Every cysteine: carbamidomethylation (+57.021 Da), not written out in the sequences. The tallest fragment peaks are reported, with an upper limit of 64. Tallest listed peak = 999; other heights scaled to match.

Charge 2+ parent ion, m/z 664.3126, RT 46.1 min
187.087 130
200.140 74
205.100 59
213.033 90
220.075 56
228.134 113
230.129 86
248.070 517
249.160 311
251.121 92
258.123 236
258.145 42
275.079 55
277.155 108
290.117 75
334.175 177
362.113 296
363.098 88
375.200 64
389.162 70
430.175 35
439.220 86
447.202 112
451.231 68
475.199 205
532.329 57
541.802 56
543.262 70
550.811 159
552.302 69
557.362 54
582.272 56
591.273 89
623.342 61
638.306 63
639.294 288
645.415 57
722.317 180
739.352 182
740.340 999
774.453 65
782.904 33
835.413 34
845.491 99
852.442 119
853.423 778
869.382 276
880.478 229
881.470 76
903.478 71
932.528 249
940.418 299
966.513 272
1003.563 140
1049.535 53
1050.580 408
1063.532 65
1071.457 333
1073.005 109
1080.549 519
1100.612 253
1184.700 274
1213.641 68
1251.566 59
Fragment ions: int NL-CO = 200.14; a(2) = 220.08; int NL = 228.13; b(2) = 248.07; int CN = 275.08; int TGM = 290.12; b(3) = 362.11; a(4) = 447.20; y(3) = 451.23; b(4) = 475.20; y(4) = 582.27; y(5) = 639.29; y(6) = 740.34; y(7)-H2O = 835.41; y(7) = 853.42; y(8) = 966.51; y(9)-NH3 = 1063.53; y(9) = 1080.55
Likeliest peptide: SCNLITGMFQ[Deamidated]R
Posterior probability: 99%
Mods: deamidation on Q10; Elemental formula: C55H90N16O18S2; Explained intensity: 43%; Precursor neutral mass: 1326.611 Da; Residues whose order the peaks leave open: S1-C2, F9-R11

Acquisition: The sample analysed here came from Homo sapiens. Experimental condition: run type: fraction series; material: cell lysate tryptic digest; method: 2D SCX-RP UHPLC-MS/MS, short gradients; fraction: SCX 20 mM salt step. These are HCD spectra.